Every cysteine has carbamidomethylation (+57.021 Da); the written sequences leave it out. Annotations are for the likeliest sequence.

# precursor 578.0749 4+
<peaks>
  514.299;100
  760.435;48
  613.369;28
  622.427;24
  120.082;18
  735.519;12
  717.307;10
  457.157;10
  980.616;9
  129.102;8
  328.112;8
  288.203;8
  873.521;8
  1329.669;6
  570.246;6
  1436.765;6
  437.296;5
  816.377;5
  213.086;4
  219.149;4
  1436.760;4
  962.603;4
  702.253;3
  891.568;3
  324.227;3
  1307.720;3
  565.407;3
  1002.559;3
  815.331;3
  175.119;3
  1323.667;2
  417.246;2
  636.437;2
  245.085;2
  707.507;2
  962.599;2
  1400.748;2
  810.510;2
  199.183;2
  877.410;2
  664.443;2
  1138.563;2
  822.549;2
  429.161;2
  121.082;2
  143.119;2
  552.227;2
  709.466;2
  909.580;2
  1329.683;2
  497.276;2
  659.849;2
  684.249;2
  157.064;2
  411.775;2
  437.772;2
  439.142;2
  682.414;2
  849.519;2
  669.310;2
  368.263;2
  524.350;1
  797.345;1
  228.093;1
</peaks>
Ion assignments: 175.12 (y1 +R) | 288.20 (y2 +L) | 417.25 (y3 +E) | 514.30 (y4 +P) | 613.37 (y5 +V) | 760.44 (y6 +F) | 873.52 (y7 +L) | 1002.56 (y8 +E) | 1329.67 (y11 +PDD) | 622.43 (b6) | 735.52 (b7 +I) | 368.26 (b7²⁺) | 822.55 (b8 +S) | 411.78 (b8²⁺) | 909.58 (b9 +S) | 980.62 (b10 +A) | 1307.72 (b13 +PDD) | 1436.77 (b14 +E) | 497.28 (y4-NH3) | 891.57 (b9-H2O) | 962.60 (b10-H2O) | 143.12 (a2) | 213.09 (internal-PD) | 324.23 (internal-PLL) | 328.11 (internal-PDD) | 457.16 (internal-PDDE) | 570.25 (internal-PDDEL) | 717.31 (internal-PDDELF) | 120.08 (imm(F))
Call: VAKPLLISSAPDDELFVPELR
Confidence: confident
Mods: none; Formula: C106H173N25O32; Calculated mass: 2308.2678 Da; Precursor error: +1.1 ppm; Share of listed intensity explained: 79%; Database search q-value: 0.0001

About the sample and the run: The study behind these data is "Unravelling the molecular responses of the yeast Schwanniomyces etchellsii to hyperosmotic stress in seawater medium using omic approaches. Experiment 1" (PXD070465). Experimental condition: organism: Schwanniomyces etchellsii; strain: CECT 11406; material: yeast cells. Digested with trypsin. What were the spectra measured on? TripleTOF 6600+.